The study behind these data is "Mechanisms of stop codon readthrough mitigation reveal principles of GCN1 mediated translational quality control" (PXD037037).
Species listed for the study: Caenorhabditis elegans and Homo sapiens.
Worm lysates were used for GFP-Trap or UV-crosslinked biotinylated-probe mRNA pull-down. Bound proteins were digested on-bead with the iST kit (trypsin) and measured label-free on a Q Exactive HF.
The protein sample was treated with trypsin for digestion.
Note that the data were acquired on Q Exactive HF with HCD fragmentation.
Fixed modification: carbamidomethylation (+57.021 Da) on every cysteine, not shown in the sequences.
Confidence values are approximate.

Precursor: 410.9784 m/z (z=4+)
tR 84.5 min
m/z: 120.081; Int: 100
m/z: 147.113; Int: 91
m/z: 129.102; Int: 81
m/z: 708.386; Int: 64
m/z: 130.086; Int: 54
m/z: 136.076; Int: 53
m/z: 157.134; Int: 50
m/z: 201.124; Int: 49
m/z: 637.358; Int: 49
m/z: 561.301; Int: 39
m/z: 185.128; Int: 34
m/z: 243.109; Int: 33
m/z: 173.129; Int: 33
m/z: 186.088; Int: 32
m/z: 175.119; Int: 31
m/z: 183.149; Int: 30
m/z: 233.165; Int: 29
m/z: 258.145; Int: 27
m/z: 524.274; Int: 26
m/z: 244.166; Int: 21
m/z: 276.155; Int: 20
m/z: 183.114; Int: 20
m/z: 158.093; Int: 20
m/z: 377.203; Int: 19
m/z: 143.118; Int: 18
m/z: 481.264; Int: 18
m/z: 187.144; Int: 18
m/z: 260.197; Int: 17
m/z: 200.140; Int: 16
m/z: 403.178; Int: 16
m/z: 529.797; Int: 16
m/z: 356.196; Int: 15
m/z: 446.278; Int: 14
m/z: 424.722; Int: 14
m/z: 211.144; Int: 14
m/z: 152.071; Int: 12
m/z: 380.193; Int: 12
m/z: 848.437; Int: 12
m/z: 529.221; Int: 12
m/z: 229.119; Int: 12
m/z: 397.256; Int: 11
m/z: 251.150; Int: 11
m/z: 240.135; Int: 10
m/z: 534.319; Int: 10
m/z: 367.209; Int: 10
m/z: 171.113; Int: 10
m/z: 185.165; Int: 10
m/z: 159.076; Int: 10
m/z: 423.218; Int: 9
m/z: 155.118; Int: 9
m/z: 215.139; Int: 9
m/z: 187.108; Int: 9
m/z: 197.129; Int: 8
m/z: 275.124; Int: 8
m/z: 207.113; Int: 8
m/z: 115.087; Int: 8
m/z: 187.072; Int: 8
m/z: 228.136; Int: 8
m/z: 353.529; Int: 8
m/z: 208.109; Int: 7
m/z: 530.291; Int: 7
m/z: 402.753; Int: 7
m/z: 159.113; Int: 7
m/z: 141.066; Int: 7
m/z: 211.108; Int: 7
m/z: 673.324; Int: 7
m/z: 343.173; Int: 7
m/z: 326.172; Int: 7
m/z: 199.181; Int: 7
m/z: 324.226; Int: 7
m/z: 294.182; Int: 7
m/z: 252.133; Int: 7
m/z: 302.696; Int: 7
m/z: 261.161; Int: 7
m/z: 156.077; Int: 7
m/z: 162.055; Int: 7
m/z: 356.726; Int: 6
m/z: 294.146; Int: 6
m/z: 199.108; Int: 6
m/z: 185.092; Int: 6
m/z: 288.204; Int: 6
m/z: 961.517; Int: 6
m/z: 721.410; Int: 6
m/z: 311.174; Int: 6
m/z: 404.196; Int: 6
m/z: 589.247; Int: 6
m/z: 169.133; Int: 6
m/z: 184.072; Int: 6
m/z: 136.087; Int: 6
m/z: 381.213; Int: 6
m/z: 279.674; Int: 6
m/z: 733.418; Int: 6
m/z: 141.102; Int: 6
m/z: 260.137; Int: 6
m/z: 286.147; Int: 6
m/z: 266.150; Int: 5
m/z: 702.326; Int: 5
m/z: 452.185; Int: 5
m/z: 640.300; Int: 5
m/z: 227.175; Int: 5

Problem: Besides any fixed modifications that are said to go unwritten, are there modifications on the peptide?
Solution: None to report.

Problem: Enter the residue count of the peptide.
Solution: 15 residues long.

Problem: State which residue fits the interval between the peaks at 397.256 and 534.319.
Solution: For a gap of 137.063, the match is histidine (H), with residue mass 137.059.

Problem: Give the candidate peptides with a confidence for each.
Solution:
* NAGLLNPLDAQHHLK (firm)

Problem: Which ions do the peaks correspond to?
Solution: 129.102 (y1-H2O); 130.086 (y1-NH3); 147.113 (y1); 158.093 (a2); 186.088 (b2); 243.109 (b3); 260.197 (y2); 326.172 (internal PLD); 353.529 (y9(3+)); 356.196 (b4); 367.209 (y6(2+)); 397.256 (y3); 424.722 (y7(2+)); 452.185 (internal DAQH); 481.264 (y8(2+)); 529.797 (y9(2+)); 534.319 (y4); 848.437 (y7); 961.517 (y8)

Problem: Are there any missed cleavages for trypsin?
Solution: Missed cleavages: none.